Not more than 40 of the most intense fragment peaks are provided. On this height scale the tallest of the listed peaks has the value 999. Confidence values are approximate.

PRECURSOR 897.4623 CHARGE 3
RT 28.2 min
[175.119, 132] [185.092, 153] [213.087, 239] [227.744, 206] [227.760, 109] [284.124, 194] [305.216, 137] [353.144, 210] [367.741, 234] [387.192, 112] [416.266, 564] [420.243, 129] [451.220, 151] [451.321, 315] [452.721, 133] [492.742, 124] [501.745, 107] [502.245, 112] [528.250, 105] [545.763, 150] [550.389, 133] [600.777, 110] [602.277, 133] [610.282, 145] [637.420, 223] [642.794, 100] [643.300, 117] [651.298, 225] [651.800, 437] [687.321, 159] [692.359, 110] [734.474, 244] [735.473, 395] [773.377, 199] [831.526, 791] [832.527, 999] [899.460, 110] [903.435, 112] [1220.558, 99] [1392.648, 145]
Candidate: (+304.21)-DHTDQTSETAPDASVPPSVK(+304.21)
Estimated confidence: highly likely
Lower-ranked matches: none
Modifications: a TMTpro tag on the N-terminus and a TMTpro tag on K20; Elemental formula: C102[13C]14H186N26[15N]4O42; Theoretical neutral mass: 2689.3692 Da; Mass error: -1.5 ppm; Intensity explained: 57%; Order taken from the database: H2-D4, S7-V15
Labelled peaks:
| m/z | ion |
|---|---|
| 185.09 | internal-PS |
| 213.09 | internal-PD |
| 284.12 | internal-APD |
| 305.22 | tag ion |
| 367.74 | y4²⁺ |
| 387.19 | b4²⁺ |
| 416.27 | y5²⁺ |
| 420.24 | b1 |
| 451.22 | b5²⁺ |
| 451.32 | y1 |
| 492.74 | b6-H2O²⁺ |
| 501.75 | b6²⁺ |
| 502.25 | b6²⁺ M+1 |
| 550.39 | y2 |
| 600.78 | b8-H2O²⁺ |
| 637.42 | y3 |
| 651.30 | b9-H2O²⁺ |
| 651.80 | b9-NH3²⁺ |
| 734.47 | y4 |
| 773.38 | b4 |
| 831.53 | y5 |

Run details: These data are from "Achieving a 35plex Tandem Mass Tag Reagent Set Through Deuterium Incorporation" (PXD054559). Sample: Homo sapiens. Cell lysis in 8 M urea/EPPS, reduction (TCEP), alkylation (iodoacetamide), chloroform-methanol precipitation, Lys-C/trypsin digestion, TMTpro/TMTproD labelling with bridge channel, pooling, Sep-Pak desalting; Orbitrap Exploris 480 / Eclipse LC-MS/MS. Conditions of this sample: material: cells. Digestion was done with trypsin. The data were collected using HCD fragmentation.